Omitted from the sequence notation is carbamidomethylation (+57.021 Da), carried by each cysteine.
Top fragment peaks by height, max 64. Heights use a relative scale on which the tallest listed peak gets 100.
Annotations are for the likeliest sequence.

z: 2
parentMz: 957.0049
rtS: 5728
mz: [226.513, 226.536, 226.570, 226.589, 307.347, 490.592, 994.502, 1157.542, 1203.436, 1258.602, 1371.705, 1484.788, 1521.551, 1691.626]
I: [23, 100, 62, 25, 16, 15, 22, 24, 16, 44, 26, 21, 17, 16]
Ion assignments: y9 (994.502), y10 +Y (1157.542), y11 +T (1258.602), y12 +L (1371.705), y13 +L (1484.788)
Assignment: ESLVLLTYTVQAGDTFR
Confidence: 90%
Calculated mass: 1911.9942 Da
Precursor error: +0.6 ppm
Bond coverage: 5 of 16
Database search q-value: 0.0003
Order not fixed by the main ion series: E1-V4, T9-R17

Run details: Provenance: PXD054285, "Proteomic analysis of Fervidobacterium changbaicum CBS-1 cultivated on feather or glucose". The specimen is from Fervidobacterium changbaicum. The sample: strain: CBS-1; genome: CP026721. Proteolysis was carried out with trypsin. These spectra were measured on Orbitrap Exploris 480.